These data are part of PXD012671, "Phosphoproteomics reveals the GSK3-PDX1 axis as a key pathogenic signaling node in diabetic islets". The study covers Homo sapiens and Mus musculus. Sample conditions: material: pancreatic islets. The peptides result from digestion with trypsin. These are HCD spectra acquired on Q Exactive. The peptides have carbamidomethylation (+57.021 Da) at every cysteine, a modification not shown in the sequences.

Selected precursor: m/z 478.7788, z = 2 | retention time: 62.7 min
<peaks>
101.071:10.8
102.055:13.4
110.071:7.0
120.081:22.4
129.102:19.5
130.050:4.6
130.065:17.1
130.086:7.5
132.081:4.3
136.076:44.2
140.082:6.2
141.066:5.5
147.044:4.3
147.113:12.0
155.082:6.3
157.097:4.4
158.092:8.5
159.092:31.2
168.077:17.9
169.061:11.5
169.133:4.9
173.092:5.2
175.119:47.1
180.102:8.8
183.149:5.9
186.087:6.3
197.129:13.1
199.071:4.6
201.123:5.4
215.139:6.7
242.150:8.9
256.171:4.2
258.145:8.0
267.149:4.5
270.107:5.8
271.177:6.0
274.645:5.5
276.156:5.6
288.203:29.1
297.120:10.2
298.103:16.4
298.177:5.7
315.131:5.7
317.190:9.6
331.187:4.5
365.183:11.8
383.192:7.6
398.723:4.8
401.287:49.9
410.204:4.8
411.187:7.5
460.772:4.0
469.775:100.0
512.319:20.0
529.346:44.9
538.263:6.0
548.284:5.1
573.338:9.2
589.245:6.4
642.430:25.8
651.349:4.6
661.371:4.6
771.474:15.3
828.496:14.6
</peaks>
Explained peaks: a1+ 101.071; E immonium 102.055; a2+ 158.092; b2-H2O+ 168.077; b2-NH3+ 169.061; y1+ 175.119; b2+ 186.087; int LQ 242.150; y2-NH3+ 271.177; y2+ 288.203; b3-H2O+ 297.120; b3-NH3+ 298.103; b3+ 315.131; y3+ 401.287; b4-H2O+ 410.204; b4-NH3+ 411.187; prec-H2O++ 469.775; y4-NH3+ 512.319; y4+ 529.346; b5-H2O+ 538.263; y5+ 642.430; b6-H2O+ 651.349; y6+ 771.474; y7+ 828.496
Candidate: QGELQLLR
Estimated confidence: confident
Chemical formula: C41H73N13O13; Precursor mass error: -2.1 ppm; From protein: ATP-binding cassette sub-family C member 3 (ABCC3, O15438); Position in protein: 519-526; Species: Homo sapiens; Neutral mass: 955.543 Da